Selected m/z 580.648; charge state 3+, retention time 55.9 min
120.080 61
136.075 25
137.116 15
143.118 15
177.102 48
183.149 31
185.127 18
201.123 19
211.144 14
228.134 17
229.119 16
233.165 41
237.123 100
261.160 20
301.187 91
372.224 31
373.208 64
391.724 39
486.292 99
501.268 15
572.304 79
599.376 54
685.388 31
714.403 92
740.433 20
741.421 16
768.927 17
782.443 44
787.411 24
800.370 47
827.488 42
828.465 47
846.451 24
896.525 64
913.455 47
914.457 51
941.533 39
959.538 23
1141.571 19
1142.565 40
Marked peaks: 185.127 -> y_1 +R[Label:13C(6)15N(4)]; 373.208 -> y_3 +TS; 486.292 -> y_4 +I; 599.376 -> y_5 +I; 714.403 -> y_6 +D; 827.488 -> y_7 +L; 800.370 -> b_8; 913.455 -> b_9 +I; 1141.571 -> b_11 +LD; 177.102 -> a_2; 120.080 -> Imm-F; 914.457 -> b_9 13C
Assignment: GFGSDK[Label:13C(6)15N(2)]EAILDIITSR[Label:13C(6)15N(4)], 90%
Molecular formula: C63[13C]12H124N14[15N]6O26 | Explained intensity: 40% | Backbone bonds with an ion: 7 of 15 | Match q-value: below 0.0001 | Source protein: Annexin A6 (ANXA6, P08133) | Species: Homo sapiens | Neutral mass: 1738.922 Da | Residues whose order the peaks leave open: G1-A8, T14-S15

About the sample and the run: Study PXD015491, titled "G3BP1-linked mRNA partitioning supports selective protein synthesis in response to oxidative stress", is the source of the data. This one is from Homo sapiens. Sample conditions: strain: PC-3; material: cells; extract: streptavidin pull-down of APEX-biotinylated proteins; silac mix: light empty-vector APEX control and heavy APEX-G3BP1. The proteins were cleaved with trypsin. Fragment spectra were generated by HCD and measured on Orbitrap Fusion Lumos.